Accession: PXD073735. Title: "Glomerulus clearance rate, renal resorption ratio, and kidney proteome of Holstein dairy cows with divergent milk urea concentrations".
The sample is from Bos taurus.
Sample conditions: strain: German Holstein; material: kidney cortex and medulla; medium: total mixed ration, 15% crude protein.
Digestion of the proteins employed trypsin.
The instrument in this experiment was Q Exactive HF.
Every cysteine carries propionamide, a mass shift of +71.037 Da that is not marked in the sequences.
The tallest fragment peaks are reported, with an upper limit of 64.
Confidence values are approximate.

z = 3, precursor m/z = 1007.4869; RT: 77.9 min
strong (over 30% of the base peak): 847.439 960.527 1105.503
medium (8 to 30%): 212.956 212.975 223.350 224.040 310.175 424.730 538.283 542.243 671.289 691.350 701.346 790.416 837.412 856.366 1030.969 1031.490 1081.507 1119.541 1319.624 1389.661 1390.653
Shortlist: {"HVSPAGAAVGIPLSEDEANVCMVYDLYK as its M+1 isotope": "tentative", "HVSPAGAAVGIPLSEDEAN[+0.9840]VCMVYDLYK": "doubtful"}
The extra dalton could be deamidation or an isotope peak.
Measured neutral mass: 3019.439 Da (M+1 peak)
Annotation, assuming the first:
b11 960.527
y8 1105.503
b10 847.439
y5 701.346
b8 691.350
y2 310.175
b9 790.416
y4 538.283
int PLSED 542.243
y11 isotope 1390.653
y11 1389.661
int PLSEDE 671.289